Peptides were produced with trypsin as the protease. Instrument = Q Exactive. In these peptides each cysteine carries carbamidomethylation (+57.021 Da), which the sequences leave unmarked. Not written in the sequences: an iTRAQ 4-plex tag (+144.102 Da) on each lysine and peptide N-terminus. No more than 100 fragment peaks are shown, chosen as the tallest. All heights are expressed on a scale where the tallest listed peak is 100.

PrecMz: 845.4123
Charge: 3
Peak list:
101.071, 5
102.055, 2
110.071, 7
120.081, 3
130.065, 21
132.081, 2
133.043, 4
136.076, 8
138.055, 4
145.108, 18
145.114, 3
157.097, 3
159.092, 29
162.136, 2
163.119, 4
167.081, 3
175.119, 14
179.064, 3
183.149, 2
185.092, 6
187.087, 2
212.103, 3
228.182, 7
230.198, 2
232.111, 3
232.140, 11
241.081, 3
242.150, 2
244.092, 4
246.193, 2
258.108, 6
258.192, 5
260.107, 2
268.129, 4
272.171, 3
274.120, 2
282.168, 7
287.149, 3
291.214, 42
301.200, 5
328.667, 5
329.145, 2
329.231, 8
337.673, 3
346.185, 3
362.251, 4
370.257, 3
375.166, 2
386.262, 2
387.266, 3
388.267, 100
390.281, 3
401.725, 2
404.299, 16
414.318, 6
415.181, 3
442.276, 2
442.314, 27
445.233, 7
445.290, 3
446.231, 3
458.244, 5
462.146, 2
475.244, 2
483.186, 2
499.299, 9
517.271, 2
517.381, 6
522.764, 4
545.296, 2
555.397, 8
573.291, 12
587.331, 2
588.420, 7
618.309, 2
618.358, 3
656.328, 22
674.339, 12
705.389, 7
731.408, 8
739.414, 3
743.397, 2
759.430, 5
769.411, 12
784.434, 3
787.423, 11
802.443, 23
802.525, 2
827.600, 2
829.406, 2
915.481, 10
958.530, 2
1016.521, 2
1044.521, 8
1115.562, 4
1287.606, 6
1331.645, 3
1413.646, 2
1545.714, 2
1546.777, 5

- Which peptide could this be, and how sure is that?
  1) HYQTIQEAGDWCVPSTEPK (very high)

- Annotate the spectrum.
  101.071: Q immonium | 102.055: E immonium | 110.071: H immonium | 133.043: C(cam) immonium | 136.076: Y immonium | 145.108: whole tag | 157.097: internal-PS-CO | 159.092: W immonium | 167.081: internal-PS-H2O | 185.092: internal-PS | 232.111: internal-CV-CO | 242.150: internal-IQ | 244.092: internal-AGD | 258.108: internal-QE | 260.107: internal-CV | 282.168: b1 | 287.149: b3++ | 291.214: y1 | 328.667: b4-H2O++ | 329.145: internal-QEA | 337.673: b4++ | 370.257: y2-H2O | 388.267: y2 | 401.725: y6++ | 415.181: internal-PSTE | 445.233: b2 | 458.244: b6++ | 462.146: internal-DWC | 499.299: y3-H2O | 522.764: b7++ | 545.296: a3 | 573.291: b3 | 618.358: y4 | 656.328: b4-H2O | 674.339: b4 | 705.389: y5 | 759.430: a5 | 769.411: b5-H2O | 784.434: y6-H2O | 787.423: b5 | 802.443: y6 | 915.481: b6 | 1044.521: b7 | 1115.562: b8 | 1287.606: b10

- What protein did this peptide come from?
  [Pyruvate dehydrogenase (acetyl-transferring)] kinase isozyme 2, mitochondrial (Pdk2, Q9JK42), residues 381 to 399.

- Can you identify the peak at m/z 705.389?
  The m/z 705.389 peak is y5, meaning the last 5 residues (STEPK), charge 1+.

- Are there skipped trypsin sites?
  It has none.

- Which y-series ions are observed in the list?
  y1, y2, y4, y5 and y6.